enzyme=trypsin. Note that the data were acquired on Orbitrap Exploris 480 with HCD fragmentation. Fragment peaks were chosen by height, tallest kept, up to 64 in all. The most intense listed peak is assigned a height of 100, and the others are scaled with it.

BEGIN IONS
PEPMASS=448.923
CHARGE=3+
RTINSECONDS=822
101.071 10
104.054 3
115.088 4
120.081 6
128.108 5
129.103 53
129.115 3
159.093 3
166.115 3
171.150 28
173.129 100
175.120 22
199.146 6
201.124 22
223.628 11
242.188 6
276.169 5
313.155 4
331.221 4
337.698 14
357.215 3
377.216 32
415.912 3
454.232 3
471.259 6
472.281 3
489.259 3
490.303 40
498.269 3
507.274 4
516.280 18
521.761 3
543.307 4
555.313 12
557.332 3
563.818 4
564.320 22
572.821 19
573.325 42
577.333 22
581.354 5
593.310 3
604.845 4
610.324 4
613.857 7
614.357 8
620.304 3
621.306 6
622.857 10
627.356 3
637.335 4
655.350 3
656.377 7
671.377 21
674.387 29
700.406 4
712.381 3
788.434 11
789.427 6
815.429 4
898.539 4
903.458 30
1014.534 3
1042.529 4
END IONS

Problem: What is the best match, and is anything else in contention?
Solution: TVLKDNPSLTTR
ID confidence: 99%

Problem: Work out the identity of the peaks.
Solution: [(173.129, "a2"), (490.303, "y4"), (377.216, "y3"), (903.458, "y8"), (674.387, "y6"), (577.333, "y5"), (201.124, "b2"), (175.120, "y1"), (671.377, "b6"), (572.821, "y10^2+"), (516.280, "y9^2+"), (337.698, "y6^2+"), (788.434, "y7"), (656.377, "y6-H2O"), (242.188, "internal-LK"), (471.259, "internal-LKDN"), (276.169, "y2"), (507.274, "y9-H2O^2+"), (563.818, "y10-H2O^2+"), (1014.534, "y9-NH3"), (357.215, "internal-LKD"), (557.332, "b5"), (129.115, "Imm-R")]

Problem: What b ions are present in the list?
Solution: b2, b5 and b6.